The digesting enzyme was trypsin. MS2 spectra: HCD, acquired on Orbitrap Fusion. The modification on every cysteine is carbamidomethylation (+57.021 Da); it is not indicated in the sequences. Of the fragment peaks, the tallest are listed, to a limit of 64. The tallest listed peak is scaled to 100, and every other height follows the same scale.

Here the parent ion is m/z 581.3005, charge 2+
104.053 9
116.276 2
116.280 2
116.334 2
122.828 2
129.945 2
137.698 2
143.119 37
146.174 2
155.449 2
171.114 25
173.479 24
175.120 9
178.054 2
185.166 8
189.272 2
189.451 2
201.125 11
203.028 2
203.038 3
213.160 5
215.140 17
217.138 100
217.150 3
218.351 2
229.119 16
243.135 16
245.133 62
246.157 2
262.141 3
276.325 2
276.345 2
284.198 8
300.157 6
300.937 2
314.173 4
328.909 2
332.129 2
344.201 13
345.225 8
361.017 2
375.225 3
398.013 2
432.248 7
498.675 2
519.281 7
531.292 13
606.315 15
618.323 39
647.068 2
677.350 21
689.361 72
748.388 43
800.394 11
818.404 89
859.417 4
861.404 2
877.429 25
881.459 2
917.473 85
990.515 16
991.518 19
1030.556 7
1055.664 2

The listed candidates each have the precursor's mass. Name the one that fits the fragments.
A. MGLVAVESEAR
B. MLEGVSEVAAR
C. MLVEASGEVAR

Best fit: C
b and y ions matched to peaks: 3 for A, 5 for B and 11 for C.

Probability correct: 99%
Interpreted peaks: 175.120: y1; 246.157: y2; 345.225: y3; 531.292: y5; 618.323: y6; 689.361: y7; 818.404: y8; 917.473: y9; 1030.556: y10; 245.133: b2; 344.201: b3; 800.394: y8-H2O; 217.138: a2; 143.119: internal VA-CO; 171.114: internal VA; 185.166: internal LV-CO; 201.125: internal VE-CO; 213.160: internal LV; 229.119: internal VE; 300.157: internal VEA; 104.053: imm M